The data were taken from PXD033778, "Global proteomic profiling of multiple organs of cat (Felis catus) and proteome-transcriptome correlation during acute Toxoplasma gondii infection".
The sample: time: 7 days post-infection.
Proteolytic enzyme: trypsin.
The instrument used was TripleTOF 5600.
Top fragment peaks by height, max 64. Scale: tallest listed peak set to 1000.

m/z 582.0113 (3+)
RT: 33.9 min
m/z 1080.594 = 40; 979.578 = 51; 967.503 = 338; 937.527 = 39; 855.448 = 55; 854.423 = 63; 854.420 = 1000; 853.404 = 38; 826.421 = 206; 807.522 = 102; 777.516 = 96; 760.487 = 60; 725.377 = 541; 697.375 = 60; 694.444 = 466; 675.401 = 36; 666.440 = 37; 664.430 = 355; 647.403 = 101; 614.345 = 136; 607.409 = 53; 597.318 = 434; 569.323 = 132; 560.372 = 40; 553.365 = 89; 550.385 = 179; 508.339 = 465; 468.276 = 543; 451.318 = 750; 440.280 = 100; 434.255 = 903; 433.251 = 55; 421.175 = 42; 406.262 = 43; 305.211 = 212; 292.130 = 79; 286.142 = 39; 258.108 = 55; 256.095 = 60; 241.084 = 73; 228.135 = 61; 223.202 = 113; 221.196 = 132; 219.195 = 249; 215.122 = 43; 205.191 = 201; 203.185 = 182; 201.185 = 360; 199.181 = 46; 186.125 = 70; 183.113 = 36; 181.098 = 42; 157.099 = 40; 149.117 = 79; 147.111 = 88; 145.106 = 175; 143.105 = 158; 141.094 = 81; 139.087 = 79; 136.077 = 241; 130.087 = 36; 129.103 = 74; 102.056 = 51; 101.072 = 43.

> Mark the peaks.
y_1 +K(+304.21) (451.318) | y_2 +V (550.385) | y_3 +N (664.430) | y_4 +L (777.516) | b_1 +(+304.21)-E (434.255) | b_2 +Y (597.318) | b_3 +Q (725.377) | b_4 +E (854.420) | b_5 +L (967.503) | b_6 +L (1080.594) | y_3-NH3 (647.403) | y_4-NH3 (760.487) | a_1 (406.262) | a_2 (569.323) | a_4 (826.421) | int LN (228.135) | int QE (258.108) | int YQ (292.130) | int YQE (421.175) | immonium Q (101.072) | immonium E (102.056) | immonium Y (136.077) | whole tag (305.211)

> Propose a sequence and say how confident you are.
1. (+304.21)-EYQELLNVK(+304.21): probable, 90%

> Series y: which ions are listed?
y1, y2, y3 and y4.